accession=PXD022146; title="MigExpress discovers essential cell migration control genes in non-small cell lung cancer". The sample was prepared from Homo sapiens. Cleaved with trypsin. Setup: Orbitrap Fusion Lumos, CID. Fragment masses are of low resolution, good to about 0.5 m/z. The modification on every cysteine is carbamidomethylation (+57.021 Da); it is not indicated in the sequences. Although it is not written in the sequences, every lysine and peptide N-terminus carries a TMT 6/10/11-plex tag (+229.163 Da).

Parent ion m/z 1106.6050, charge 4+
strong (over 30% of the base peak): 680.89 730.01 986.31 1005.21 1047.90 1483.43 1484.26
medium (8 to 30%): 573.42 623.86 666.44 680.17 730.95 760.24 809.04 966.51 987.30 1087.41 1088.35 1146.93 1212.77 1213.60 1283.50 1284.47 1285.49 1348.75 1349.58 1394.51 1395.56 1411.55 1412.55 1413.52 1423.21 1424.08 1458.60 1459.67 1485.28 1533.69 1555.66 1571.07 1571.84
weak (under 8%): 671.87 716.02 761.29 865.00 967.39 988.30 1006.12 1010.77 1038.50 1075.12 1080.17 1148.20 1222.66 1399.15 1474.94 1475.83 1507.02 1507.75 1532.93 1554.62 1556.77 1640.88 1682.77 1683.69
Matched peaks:
ion	m/z
y7	760.24
y9 +PE	986.31
y10 +T	1087.41
y12 +PV	1283.50
y13 +Q	1411.55
y23++	1348.75
y26++ +PTA	1483.43
y27++ +V	1532.93
b7++	573.42
b8++ +T	623.86
b9++ +L	680.89
b10 +V	1458.60
b10++	730.01
b11 +P	1555.66
b16++	1148.20
b17++ +E	1212.77
b22+++	966.51
b23++ +D	1507.02
b23+++	1005.21
b24++ +Q	1571.07
b24+++	1047.90
y13-NH3	1394.51
y7 M+1	761.29
y9 M+1	987.30
y10 M+1	1088.35
y12 M+1	1284.47
y13-NH3 M+1	1395.56
y13 M+1	1412.55
b10 M+1	1459.67
b11 M+1	1556.77
Sequence: SSGKTPETLVPTAPKLEPSTSTDQPVTPEPTSQATR (0.90)
Chemical formula: C183[13C]12H323N46[15N]3O66
Monoisotopic mass: 4422.3738 Da
Share of listed intensity explained: 62%
Backbone bonds with an ion: 14 of 35
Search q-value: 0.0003
Protein: Mediator of DNA damage checkpoint protein 1 (MDC1, Q14676)
Position in protein: 1399-1434
Measured neutral mass: 4422.391 Da